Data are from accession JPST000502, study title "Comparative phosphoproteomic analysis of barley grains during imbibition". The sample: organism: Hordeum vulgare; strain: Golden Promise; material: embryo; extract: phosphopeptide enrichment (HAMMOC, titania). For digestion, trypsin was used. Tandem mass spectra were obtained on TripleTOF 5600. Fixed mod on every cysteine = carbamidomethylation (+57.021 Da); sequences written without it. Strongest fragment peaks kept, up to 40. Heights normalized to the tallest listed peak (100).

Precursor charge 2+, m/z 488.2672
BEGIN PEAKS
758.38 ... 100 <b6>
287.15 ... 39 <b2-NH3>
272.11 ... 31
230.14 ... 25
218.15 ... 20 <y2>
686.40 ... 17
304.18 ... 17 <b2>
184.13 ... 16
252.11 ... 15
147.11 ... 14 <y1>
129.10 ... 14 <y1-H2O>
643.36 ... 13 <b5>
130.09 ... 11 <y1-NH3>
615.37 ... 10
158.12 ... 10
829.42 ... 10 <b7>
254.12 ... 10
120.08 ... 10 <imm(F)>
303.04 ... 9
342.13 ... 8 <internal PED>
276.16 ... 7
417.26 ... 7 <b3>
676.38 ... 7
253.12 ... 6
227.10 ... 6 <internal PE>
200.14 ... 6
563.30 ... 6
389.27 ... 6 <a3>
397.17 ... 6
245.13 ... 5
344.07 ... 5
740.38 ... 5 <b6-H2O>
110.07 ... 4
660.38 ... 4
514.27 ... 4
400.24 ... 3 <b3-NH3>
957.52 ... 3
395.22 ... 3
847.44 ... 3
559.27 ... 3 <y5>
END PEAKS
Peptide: FRLPEDAK, probability 99%
Chemical formula: C44H70N12O13
Backbone bonds with an ion: 5 of 7
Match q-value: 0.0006
Measured neutral mass: 974.520 Da